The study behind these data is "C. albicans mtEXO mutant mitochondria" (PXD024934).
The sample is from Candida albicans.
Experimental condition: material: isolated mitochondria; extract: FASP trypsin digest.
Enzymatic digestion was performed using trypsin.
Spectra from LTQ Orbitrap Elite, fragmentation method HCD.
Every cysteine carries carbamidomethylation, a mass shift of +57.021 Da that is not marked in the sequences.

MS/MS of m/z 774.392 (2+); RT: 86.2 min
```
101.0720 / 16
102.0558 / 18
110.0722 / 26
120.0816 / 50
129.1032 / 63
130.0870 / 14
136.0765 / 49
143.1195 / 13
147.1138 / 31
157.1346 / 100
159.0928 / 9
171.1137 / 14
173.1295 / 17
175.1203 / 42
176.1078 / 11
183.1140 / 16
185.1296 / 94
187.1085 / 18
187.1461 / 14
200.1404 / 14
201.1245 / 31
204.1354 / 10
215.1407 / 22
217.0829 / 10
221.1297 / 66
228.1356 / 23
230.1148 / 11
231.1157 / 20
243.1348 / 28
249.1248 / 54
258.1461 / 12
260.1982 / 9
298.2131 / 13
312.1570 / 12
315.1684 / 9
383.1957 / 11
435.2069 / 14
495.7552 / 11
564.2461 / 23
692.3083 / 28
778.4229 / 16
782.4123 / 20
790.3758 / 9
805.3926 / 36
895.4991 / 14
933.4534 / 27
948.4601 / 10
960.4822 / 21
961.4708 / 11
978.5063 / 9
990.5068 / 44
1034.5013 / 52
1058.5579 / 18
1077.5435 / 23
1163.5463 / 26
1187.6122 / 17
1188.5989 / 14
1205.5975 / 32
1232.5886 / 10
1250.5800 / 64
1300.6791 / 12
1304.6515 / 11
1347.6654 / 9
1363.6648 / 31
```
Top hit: AILSETQLQEMER
Confidence in the match: confident
Alternatives: nothing close
Theoretical neutral mass: 1546.7661 Da; Share of listed intensity explained: 37%; Bond coverage: 10 of 12; Species: Candida albicans; Order not shown by the fragments: A1-I2, M11-E12
Peak identities: imm Q (101.0720), imm E (102.0558), a2 (157.1346), y1 (175.1203), b2 (185.1296), b3 (298.2131), y3 (435.2069), y4 (564.2461), y5 (692.3083), y6 (805.3926), y7 (933.4534), y8 (1034.5013), y9 (1163.5463), y10 (1250.5800), y11 (1363.6648)